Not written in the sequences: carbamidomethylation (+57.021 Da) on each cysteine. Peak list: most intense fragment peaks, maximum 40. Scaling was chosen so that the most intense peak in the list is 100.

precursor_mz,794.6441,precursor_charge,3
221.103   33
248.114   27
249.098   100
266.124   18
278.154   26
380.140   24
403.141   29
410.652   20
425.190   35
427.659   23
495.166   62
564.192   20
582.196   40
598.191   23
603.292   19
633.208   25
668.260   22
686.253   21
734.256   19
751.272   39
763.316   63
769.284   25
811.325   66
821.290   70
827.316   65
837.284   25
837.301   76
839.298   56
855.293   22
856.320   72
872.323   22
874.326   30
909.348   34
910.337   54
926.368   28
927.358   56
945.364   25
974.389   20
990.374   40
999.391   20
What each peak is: 248.114 is b2-H2O; 249.098 is b2-NH3; 266.124 is b2; 278.154 is y2; 380.140 is b3-NH3; 425.190 is y3; 495.166 is b4-NH3; 582.196 is b5-NH3; 603.292 is y5-CH4SO; 686.253 is b6; 763.316 is y6-CH4SO; 769.284 is b7-H2O; 827.316 is y6; 856.320 is b8-H2O; 874.326 is b8; 926.368 is y17-H2O 2+; 927.358 is b9-H2O; 945.364 is b9; 990.374 is y7; 999.391 is b10-NH3
Proposed peptides:
1. QHMDSSTSAASSSNYCNQM[+15.9949]MK at M+1, 70%
2. QHMDSSTSAASSSN[+0.9840]YCNQM[+15.9949]MK, 10%
3. QHMDSSTSAASSSN[+0.9840]YCNQMM[+15.9949]K, 5%
Protein: Ribonuclease pancreatic (RNASE1, P61823); Precursor neutral mass: 2380.910 Da (M+1 peak)

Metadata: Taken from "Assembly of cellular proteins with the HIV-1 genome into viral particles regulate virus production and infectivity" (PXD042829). The sample analysed here came from Homo sapiens. Conditions of this sample: strain: SupT1; material: virion RNA interactome capture eluate (oligo(dT) capture of purified viral particles). The protein sample was treated with trypsin for digestion. Instrument of acquisition: Q Exactive. The software merged each recognised isotope cluster into one peak at charge 1.